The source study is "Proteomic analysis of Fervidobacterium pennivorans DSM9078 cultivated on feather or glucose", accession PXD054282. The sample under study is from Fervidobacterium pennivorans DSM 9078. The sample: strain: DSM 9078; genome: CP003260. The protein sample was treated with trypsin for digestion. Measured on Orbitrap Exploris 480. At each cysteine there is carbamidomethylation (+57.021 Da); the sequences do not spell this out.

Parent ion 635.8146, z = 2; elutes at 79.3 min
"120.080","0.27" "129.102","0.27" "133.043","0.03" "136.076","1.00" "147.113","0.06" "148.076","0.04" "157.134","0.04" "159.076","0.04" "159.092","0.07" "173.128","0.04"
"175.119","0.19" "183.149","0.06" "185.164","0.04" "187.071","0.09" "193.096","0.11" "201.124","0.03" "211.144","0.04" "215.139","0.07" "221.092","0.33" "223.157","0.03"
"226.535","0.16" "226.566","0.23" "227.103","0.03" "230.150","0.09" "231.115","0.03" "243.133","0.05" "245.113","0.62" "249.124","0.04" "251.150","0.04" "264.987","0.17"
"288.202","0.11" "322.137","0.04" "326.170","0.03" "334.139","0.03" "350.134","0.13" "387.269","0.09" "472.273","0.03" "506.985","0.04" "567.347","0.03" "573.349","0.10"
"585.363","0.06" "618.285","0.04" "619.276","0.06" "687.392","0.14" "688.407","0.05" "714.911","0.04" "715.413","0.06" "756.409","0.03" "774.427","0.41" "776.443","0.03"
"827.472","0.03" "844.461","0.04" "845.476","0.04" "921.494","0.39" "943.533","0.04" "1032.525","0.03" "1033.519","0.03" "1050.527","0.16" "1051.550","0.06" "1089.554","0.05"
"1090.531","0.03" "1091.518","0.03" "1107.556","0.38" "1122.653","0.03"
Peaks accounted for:
immonium F: 120.080
immonium Y: 136.076
internal-GE-28: 159.076
immonium W: 159.092
y1: 175.119
internal-GE: 187.071
a2: 193.096
b2: 221.092
y2: 288.202
a3: 322.137
internal-GEF: 334.139
b3: 350.134
y3: 387.269
y4: 573.349
y5: 687.392
y6-18: 756.409
y6: 774.427
y7: 921.494
y8-18: 1032.525
y8: 1050.527
y9-18: 1089.554
y9-17: 1090.531
y9: 1107.556
Best match: YGEFSNWVLR
Confidence: confident
Competing matches: none in contention
Modifications: none
Precursor error: +0.3 ppm
Matched intensity: 59%
Taxon: Fervidobacterium pennivorans
Specificity: one end was not made by the enzyme
Residues the ladder does not order: none